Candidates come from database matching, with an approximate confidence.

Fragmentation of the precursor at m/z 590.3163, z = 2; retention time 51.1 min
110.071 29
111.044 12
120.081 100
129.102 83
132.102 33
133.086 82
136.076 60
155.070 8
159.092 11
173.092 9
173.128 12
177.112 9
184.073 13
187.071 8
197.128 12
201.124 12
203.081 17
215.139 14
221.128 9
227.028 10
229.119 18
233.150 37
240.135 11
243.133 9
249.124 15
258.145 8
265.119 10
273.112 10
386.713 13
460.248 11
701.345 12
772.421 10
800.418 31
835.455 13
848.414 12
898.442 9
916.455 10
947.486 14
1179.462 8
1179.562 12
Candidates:
#1 KEKEGEVFTL (confidence 99%)
Formula: C53H86N12O18
Backbone bonds with an ion: 5 of 9
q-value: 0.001
Protein: Centrosomal protein of 290 kDa (CEP290, O15078)
Position in protein: 1930-1939
Organism: Homo sapiens
Peaks accounted for: 132.102 y1, 233.150 y2, 258.145 b2, 701.345 b6, 800.418 b7, 947.486 b8, 215.139 y2-H2O, 240.135 b2-H2O, 772.421 a7, 120.081 imm. F

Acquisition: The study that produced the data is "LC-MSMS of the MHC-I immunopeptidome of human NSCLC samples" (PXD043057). The specimen is from Homo sapiens. Conditions of this sample: material: lung tumor tissue; clinical group: non-small cell lung carcinoma; extract: MHC class I immunoprecipitation (W6/32), eluted peptides. The peptides were measured without protease digestion. Instrument of acquisition: orbitrap.